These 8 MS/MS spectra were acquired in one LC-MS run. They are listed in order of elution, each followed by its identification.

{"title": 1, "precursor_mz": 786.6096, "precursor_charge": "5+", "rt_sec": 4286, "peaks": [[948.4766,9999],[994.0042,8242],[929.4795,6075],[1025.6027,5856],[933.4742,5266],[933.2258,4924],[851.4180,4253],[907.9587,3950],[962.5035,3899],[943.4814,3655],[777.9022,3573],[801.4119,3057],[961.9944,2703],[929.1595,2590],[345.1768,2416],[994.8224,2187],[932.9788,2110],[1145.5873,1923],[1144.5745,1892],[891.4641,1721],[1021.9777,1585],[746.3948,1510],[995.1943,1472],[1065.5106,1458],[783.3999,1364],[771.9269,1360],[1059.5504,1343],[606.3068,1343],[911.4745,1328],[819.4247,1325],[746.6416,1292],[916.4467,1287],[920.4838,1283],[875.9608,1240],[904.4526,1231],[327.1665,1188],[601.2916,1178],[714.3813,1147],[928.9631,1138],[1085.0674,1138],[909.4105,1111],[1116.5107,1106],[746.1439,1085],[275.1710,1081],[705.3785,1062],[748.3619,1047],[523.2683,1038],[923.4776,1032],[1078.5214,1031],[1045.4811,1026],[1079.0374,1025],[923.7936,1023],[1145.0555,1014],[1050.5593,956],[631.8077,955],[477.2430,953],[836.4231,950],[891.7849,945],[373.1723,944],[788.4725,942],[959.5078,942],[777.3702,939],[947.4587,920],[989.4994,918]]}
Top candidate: TVEDRVTFPVNFNIQHNFEVSSQSKPAQIELVQK
Confidence: probable, 90%
Formula: C175H274N48O55 | Monoisotopic mass: 3928.0119 Da | Share of listed intensity explained: 25% | Species: Ectocarpus siliculosus | Neutral mass: 3928.012 Da
Annotation:
275.1710: y2
523.2683: b9^2
601.2916: b5
771.9269: y14^2
783.3999: b7-H2O
801.4119: b7
920.4838: a8
929.1595: y24^3
948.4766: b8
959.5078: y17^2
1025.6027: y9
1085.0674: y19^2
1144.5745: b19^2

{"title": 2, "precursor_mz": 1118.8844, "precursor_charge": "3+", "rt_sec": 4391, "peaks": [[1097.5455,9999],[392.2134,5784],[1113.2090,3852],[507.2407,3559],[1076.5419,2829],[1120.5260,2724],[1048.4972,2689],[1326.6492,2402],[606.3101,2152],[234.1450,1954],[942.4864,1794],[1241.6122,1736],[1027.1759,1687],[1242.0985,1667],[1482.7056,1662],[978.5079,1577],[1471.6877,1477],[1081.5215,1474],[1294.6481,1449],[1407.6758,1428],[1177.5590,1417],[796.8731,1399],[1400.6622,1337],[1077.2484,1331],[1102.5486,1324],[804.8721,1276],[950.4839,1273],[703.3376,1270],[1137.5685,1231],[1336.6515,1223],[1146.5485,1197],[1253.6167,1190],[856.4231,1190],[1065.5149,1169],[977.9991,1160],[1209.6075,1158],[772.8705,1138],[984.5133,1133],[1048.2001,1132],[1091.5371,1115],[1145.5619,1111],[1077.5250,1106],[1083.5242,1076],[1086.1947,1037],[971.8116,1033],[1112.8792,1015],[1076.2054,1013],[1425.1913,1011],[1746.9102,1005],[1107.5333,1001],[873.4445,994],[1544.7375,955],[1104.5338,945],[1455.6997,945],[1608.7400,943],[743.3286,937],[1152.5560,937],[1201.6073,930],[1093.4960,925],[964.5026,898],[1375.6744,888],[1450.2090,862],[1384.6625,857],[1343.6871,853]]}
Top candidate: VINDNFGIKEALMTTVHAM[+15.9949]TATQM[+15.9949]VVDGTSK
Confidence: probable, 90%
Formula: C142H236N38O49S3 | Monoisotopic mass: 3353.6305 Da | Share of listed intensity explained: 61% | Species: Ectocarpus siliculosus | Neutral mass: 3353.631 Da
Annotation:
234.1450: y2
392.2134: y4
507.2407: y5
606.3101: y6
703.3376: b6
743.3286: b7-NH3
772.8705: y15-CH4SO^2
804.8721: y15^2
856.4231: b8-NH3
873.4445: b8
942.4864: b17^2
977.9991: b18^2
978.5079: b18^2 isotope
984.5133: b9-NH3
1077.5250: y20^2
1081.5215: y10
1097.5455: p-CH4SO^3
1104.5338: y21-NH3^2
1112.8792: p-H2O^3
1113.2090: p-NH3^3
1137.5685: b21^2
1145.5619: y22-CH4SO^2
1152.5560: y11
1177.5590: y22^2
1201.6073: b11
1209.6075: y23-CH4SO^2
1241.6122: y23^2
1253.6167: y12
1326.6492: y25^2
1407.6758: y14-CH4SO
1471.6877: y14
1544.7375: y15-CH4SO
1608.7400: y15
1746.9102: b16

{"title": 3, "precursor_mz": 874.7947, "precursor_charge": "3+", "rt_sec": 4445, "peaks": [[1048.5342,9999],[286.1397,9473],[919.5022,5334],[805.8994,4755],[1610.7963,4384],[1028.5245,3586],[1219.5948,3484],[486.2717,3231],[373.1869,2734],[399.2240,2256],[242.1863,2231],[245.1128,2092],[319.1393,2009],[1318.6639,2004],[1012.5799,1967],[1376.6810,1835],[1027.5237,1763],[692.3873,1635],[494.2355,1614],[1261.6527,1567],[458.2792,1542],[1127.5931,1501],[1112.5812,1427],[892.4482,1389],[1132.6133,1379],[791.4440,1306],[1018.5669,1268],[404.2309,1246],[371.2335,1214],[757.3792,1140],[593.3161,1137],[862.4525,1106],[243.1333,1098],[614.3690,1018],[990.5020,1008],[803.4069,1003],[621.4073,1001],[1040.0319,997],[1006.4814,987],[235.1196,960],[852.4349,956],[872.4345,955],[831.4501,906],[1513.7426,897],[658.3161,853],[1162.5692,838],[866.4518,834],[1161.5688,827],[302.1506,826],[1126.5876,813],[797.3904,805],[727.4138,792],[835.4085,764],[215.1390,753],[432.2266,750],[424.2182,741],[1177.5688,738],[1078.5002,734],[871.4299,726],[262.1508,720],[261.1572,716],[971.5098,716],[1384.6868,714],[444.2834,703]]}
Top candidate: GVELKPGFALPHDENVGAVVVGFDR
Confidence: confident, 99%
Formula: C119H184N32O35 | Monoisotopic mass: 2621.3602 Da | Share of listed intensity explained: 61% | Species: Ectocarpus siliculosus | Neutral mass: 2621.362 Da
Annotation:
215.1390: internal EL-CO
235.1196: internal PH
242.1863: internal LK
243.1333: internal EL
286.1397: b3
302.1506: internal PGF
373.1869: internal PGFA
399.2240: b4
486.2717: internal PGFAL
494.2355: y4
757.3792: y14^2
791.4440: y7
797.3904: y15-NH3^2
805.8994: y15^2
852.4349: b16^2
862.4525: y16^2
872.4345: b17-NH3^2
919.5022: y9
971.5098: y18^2
1012.5799: b10
1018.5669: y10
1040.0319: y20-NH3^2
1048.5342: y20^2
1112.5812: y21^2
1132.6133: y11
1261.6527: y12
1376.6810: y13
1513.7426: y14
1610.7963: y15
Probable co-eluting peptide: FGNIVGGVNPFEGTDVK, charge 2, m/z 875.45; its peaks: b3 319.1393, b4 432.2266, y8 892.4482, y9 1006.4814, y11 1162.5692, y12 1219.5948, y13 1318.6639

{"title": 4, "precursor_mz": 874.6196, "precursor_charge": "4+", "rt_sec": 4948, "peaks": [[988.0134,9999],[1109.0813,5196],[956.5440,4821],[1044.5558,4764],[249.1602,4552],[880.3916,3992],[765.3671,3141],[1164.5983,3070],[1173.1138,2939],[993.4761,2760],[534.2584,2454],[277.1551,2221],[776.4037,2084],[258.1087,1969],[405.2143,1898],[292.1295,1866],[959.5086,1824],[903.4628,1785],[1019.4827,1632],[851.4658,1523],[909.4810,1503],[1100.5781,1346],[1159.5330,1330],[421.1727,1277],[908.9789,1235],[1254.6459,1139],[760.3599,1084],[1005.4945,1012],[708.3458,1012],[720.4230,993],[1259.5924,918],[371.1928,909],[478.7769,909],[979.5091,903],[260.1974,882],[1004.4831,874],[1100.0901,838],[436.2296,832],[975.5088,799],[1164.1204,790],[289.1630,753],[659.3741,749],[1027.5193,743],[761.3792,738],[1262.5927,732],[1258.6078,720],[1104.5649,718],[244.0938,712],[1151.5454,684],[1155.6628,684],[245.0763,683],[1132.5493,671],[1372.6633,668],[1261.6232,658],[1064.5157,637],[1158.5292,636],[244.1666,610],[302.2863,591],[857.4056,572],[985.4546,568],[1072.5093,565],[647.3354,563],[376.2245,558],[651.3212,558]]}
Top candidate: IDWNKFVDEDEDEGGEGFDM[+15.9949]SALDGGSQFGGR
Confidence: probable, 90%
Formula: C148H211N39O58S | Monoisotopic mass: 3494.4481 Da | Share of listed intensity explained: 16% | Species: Ectocarpus siliculosus | Neutral mass: 3494.449 Da
Annotation:
289.1630: y3
436.2296: y4
651.3212: y6
708.3458: y7
765.3671: y8
880.3916: y9
903.4628: b7
993.4761: y10
1064.5157: y11
1151.5454: y12
Probable co-eluting peptide: IYQELGTDFDDRVLPSLGNEVLK, charge 3, m/z 874.45; its peaks: y2 260.1974, b2 277.1551, b3 405.2143, b4 534.2584, y6 659.3741, y9 956.5440

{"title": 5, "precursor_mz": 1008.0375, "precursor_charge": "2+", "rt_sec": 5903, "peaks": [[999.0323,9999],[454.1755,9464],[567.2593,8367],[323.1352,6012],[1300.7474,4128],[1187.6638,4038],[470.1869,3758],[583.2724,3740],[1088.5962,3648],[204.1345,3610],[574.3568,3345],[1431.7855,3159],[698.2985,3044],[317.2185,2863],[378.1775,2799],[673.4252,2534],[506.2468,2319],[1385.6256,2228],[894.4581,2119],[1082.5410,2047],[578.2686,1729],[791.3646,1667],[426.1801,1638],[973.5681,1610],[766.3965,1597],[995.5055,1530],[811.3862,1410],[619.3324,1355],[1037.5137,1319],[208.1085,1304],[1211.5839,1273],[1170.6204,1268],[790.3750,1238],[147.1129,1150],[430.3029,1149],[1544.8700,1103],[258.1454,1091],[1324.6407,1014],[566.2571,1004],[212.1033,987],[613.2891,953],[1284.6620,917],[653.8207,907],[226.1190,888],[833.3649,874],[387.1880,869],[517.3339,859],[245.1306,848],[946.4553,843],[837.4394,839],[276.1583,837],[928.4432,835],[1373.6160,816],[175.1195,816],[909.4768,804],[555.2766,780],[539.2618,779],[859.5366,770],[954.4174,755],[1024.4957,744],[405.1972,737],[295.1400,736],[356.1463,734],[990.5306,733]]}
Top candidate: QPGGMLMLVDNSVVGSIIGK
Confidence: confident, 99%
Formula: C87H151N23O27S2 | Monoisotopic mass: 2014.0591 Da | Share of listed intensity explained: 61% | Species: Ectocarpus siliculosus | Neutral mass: 2014.060 Da
Annotation:
147.1129: y1
204.1345: y2
208.1085: b2-H2O
212.1033: internal PGG
226.1190: b2
245.1306: internal ML
258.1454: internal GSI
317.2185: y3
323.1352: b4-NH3
430.3029: y4
454.1755: b5-NH3
517.3339: y5
567.2593: b6-NH3
574.3568: y6
673.4252: y7
698.2985: b7-NH3
811.3862: b8-NH3
909.4768: b9-H2O
973.5681: y10
999.0323: p-H2O^2
1024.4957: b10-H2O
1088.5962: y11
1187.6638: y12
1300.7474: y13
1324.6407: b13-H2O
1431.7855: y14
1544.8700: y15

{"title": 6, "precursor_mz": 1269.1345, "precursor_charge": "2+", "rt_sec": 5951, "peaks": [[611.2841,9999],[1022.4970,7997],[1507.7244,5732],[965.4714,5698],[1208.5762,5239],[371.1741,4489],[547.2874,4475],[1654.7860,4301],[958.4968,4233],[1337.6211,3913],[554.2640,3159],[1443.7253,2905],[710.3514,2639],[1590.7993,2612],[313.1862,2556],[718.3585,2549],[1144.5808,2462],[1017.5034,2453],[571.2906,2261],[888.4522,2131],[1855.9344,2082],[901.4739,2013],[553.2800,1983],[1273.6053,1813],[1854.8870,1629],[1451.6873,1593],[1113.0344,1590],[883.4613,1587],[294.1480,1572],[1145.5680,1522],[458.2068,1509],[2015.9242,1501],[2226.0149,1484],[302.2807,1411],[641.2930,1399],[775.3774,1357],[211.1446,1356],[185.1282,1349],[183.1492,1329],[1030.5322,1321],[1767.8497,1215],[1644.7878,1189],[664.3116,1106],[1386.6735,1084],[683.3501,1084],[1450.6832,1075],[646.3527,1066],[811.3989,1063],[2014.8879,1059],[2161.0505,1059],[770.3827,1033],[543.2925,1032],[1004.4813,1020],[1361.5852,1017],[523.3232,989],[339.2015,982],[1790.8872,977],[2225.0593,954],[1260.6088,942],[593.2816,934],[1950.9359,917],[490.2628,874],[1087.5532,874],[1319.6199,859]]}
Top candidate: LAQPLC[+57.0215]SLFGLEWGPGTVGPYM[+15.9949]K
Confidence: confident, 99%
Formula: C117H177N27O32S2 | Monoisotopic mass: 2536.2494 Da | Share of listed intensity explained: 77% | Species: Ectocarpus siliculosus | Neutral mass: 2536.254 Da
Annotation:
183.1492: internal PL-CO
185.1282: b2
211.1446: internal PL
294.1480: y2
313.1862: b3
339.2015: internal QPL
371.1741: internal PLC[+57.0215]
458.2068: internal PLC[+57.0215]S
490.2628: y4-CH4SO
523.3232: b5
547.2874: y5-CH4SO
554.2640: y4
571.2906: internal PLC[+57.0215]SL
611.2841: y5
646.3527: y6-CH4SO
683.3501: b6
710.3514: y6
718.3585: internal PLC[+57.0215]SLF
770.3827: b7
811.3989: y7
883.4613: b8
901.4739: y9-CH4SO
958.4968: y10-CH4SO
965.4714: y9
1004.4813: y10-H2O
1022.4970: y10
1030.5322: b9
1087.5532: b10
1113.0344: y20^2
1144.5808: y11-CH4SO
1208.5762: y11
1260.6088: p-NH3^2
1319.6199: y12-H2O
1337.6211: y12
1443.7253: y14-CH4SO
1450.6832: y13
1451.6873: y13 isotope
1507.7244: y14
1654.7860: y15
1767.8497: y16
1854.8870: y17
1950.9359: y18-CH4SO
2225.0593: y20

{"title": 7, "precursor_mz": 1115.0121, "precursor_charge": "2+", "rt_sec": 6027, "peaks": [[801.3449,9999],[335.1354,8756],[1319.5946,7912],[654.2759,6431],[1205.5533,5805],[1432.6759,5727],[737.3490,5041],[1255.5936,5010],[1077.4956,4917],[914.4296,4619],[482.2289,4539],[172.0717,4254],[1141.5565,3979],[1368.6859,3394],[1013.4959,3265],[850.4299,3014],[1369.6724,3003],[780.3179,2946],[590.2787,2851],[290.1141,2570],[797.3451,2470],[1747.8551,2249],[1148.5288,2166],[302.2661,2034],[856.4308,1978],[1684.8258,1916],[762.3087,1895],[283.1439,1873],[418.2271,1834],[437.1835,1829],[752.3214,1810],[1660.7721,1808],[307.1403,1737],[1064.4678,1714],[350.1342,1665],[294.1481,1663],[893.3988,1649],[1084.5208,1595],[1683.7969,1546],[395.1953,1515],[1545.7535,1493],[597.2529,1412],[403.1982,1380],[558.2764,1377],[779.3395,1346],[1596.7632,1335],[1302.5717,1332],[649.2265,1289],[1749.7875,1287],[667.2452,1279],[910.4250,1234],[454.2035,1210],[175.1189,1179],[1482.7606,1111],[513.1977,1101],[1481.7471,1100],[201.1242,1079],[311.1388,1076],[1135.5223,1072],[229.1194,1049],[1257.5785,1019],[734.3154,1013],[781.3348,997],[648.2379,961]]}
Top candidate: GNYFSDLLNGAYIFGDSTM[+15.9949]K
Confidence: confident, 99%
Formula: C100H145N23O33S | Monoisotopic mass: 2228.0096 Da | Share of listed intensity explained: 74% | Species: Ectocarpus siliculosus | Neutral mass: 2228.010 Da
Annotation:
172.0717: b2
201.1242: internal DL-CO
229.1194: internal DL
283.1439: internal YF-CO
294.1481: y2
307.1403: a3
311.1388: internal YF
335.1354: b3
350.1342: internal FSD
395.1953: y3
418.2271: y4-CH4SO
482.2289: y4
513.1977: internal YFSD
590.2787: y6-CH4SO
597.2529: y5
654.2759: y6
737.3490: y7-CH4SO
779.3395: b7-H2O
780.3179: b7-NH3
797.3451: b7
801.3449: y7
850.4299: y8-CH4SO
893.3988: b8-NH3
910.4250: b8
914.4296: y8
1013.4959: y9-CH4SO
1064.4678: b10-NH3
1077.4956: y9
1141.5565: y11-CH4SO
1148.5288: y10
1205.5533: y11
1255.5936: y12-CH4SO
1302.5717: y12-NH3
1319.5946: y12
1368.6859: y13-CH4SO
1432.6759: y13
1545.7535: y14

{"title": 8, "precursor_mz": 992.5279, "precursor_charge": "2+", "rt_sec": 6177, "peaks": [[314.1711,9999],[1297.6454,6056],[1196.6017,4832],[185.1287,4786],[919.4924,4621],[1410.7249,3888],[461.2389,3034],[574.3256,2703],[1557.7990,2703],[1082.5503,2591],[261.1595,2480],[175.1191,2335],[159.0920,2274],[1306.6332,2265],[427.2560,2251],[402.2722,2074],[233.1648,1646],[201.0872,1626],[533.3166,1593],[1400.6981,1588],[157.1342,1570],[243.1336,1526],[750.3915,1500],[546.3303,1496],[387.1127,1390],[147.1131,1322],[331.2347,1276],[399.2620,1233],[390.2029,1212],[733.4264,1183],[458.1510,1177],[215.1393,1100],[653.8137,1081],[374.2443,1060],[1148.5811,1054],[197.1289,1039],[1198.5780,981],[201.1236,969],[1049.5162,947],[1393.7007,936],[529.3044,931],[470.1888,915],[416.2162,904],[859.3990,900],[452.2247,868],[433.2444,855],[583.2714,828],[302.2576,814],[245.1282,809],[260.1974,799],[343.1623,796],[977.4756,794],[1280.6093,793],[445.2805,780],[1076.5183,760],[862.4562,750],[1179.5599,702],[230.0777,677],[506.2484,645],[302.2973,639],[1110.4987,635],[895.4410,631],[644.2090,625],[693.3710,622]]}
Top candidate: IAELFLTNYGESLMAALK
Confidence: confident, 99%
Formula: C91H146N20O27S | Monoisotopic mass: 1983.0387 Da | Share of listed intensity explained: 69% | Species: Ectocarpus siliculosus | Neutral mass: 1983.041 Da
Annotation:
147.1131: y1
157.1342: a2
185.1287: b2
197.1289: internal LT-H2O
201.0872: internal AE
201.1236: internal SL
215.1393: internal LT
233.1648: internal LF-CO
243.1336: internal EL
260.1974: y2
261.1595: internal LF
314.1711: b3
331.2347: y3
374.2443: internal LFL
390.2029: internal ELF
399.2620: a4
402.2722: y4
427.2560: b4
461.2389: internal AELF
533.3166: y5
546.3303: a5
574.3256: b5
733.4264: y7
919.4924: y9
1082.5503: y10
1196.6017: y11
1280.6093: y12-NH3
1297.6454: y12
1393.7007: y13-NH3
1410.7249: y13
1557.7990: y14

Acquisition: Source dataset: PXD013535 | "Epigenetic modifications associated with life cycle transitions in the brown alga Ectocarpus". The material is from Ectocarpus siliculosus. Sample details: strain: Ec32; material: histones from isolated nuclei; extract: acid-extracted histones, SDS-PAGE gel band, protease digest. Protease: trypsin. Instrument: Q Exactive HF-X; fragmentation: HCD.